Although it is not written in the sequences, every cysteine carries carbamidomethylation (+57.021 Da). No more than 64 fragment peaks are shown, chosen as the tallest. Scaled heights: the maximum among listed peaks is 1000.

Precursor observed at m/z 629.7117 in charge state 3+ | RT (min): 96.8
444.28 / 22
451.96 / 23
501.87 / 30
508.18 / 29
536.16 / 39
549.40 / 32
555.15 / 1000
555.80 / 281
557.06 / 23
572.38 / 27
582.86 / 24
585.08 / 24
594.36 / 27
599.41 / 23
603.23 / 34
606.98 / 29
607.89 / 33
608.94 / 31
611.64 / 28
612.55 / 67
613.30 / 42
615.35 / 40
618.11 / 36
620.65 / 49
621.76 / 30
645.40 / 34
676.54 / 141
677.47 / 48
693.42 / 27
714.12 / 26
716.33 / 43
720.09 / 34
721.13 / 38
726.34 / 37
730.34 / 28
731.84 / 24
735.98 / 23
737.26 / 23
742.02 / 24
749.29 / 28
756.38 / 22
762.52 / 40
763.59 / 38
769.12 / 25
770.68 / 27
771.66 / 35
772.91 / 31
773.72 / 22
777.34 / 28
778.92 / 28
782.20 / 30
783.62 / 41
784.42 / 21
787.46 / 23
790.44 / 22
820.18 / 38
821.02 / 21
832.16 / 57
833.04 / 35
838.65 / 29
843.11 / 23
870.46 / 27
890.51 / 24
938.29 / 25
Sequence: (-17.03)-QLPDVQLLAQQLLLRR
Estimated confidence: near certain
Modifications: cyclisation to pyroglutamate on the N-terminus; Calculated monoisotopic mass: 1886.1102 Da; Mass error: +1.6 ppm; Backbone bonds with an ion: 5 of 15; Residues the ladder does not order: Q1-L2, P3-V5, Q6-L7, A9-L13, L14-R16
Fragment annotation:
444.28: y3
555.80: y9++
676.54: y11++
555.15: y14+++
777.34: b7
890.51: b8

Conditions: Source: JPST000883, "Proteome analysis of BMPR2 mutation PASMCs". Sample species: Mus musculus. Sample details: material: pulmonary artery smooth muscle cells; treatment: hypoxia. Digest: trypsin. Source instrument: Orbitrap Fusion ETD. Low-resolution MS/MS; allow 0.5 m/z on fragment masses.